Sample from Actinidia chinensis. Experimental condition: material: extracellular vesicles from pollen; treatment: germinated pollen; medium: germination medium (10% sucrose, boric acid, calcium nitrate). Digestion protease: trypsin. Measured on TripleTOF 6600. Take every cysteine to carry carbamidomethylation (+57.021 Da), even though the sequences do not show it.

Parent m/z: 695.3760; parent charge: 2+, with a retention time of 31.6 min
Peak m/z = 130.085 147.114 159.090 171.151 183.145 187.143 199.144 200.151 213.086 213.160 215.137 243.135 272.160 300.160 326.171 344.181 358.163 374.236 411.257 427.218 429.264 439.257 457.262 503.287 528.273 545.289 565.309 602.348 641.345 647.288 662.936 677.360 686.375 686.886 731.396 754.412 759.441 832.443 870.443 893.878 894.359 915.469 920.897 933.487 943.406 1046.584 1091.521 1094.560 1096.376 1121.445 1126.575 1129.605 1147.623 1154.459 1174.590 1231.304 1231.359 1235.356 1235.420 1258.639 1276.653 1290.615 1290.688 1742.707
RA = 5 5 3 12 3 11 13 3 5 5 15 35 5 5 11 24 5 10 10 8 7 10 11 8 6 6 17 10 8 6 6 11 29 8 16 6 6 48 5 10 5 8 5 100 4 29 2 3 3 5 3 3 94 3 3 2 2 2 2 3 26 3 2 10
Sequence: IETLTTEVENLK
Assignment confidence: confident, 99%
PTMs: none; Elemental formula: C60H104N14O23; Bonds covered: 10 of 11; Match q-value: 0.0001; Taxon: Actinidia chinensis; Order taken from the database: N10-L11
Fragment matches: 933.487: y(8), 1147.623: y(10), 832.443: y(7), 243.135: b(2), 1046.584: y(9), 686.375: prec-H2O++, 1276.653: y(11), 344.181: b(3), 565.309: y(10)-H2O++, 731.396: y(6), 215.137: a(2), 326.171: b(3)-H2O, 457.262: b(4), 439.257: b(4)-H2O, 374.236: y(3), 602.348: y(5), 503.287: y(4), 641.345: b(6)-H2O, 915.469: y(8)-H2O, 130.085: y(1)-NH3, 147.114: y(1), 358.163: internal-EVE, 1129.605: y(10)-H2O, 1258.639: y(11)-H2O